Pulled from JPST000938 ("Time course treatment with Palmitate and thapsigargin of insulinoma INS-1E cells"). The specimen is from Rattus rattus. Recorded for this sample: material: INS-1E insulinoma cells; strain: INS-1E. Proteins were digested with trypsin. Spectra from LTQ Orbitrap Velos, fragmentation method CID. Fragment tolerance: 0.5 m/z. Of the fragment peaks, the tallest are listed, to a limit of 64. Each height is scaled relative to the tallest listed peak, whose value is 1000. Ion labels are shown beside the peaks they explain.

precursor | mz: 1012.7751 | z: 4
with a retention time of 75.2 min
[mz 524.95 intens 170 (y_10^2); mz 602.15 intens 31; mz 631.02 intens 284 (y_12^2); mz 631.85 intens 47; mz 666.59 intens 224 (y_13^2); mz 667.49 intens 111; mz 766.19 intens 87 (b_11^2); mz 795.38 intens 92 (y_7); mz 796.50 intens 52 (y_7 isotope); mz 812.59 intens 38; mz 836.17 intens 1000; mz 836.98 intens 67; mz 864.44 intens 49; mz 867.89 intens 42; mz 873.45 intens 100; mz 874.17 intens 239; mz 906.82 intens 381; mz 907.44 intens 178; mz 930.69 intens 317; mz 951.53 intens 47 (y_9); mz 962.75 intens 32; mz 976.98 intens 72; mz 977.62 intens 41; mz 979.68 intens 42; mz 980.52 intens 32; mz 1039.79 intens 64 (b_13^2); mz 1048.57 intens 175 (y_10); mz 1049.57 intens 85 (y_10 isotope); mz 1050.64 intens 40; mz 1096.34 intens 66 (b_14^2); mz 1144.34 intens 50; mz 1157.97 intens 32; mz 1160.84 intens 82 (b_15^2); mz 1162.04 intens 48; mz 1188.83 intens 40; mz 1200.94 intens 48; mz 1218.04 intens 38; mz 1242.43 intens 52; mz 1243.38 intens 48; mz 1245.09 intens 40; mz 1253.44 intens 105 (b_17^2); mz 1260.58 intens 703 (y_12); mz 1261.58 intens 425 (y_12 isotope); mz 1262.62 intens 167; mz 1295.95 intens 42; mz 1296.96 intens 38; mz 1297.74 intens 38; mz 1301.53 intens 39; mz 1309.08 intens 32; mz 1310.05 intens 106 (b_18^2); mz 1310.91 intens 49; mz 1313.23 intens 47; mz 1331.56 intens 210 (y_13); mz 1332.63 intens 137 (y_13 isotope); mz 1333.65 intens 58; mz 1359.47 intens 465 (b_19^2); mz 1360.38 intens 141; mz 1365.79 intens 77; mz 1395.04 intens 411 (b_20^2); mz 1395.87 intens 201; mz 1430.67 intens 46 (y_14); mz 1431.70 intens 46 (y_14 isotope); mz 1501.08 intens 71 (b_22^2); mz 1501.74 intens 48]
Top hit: [iTRAQ8plex]-NC[Carbamidomethyl]GPELQVTNIDK[iTRAQ8plex]LENALVAPDPGVQTSGSC[Carbamidomethyl]R 90%
PTMs: an iTRAQ 8-plex tag on the N-terminus, carbamidomethylation on C2, an iTRAQ 8-plex tag on K13 and carbamidomethylation on C31 | Molecular formula: C156[13C]14H283N49[15N]2O58S2 | Calculated monoisotopic mass: 4047.0615 Da | Bond coverage: 11 of 31 | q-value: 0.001 | Precursor neutral mass: 4047.071 Da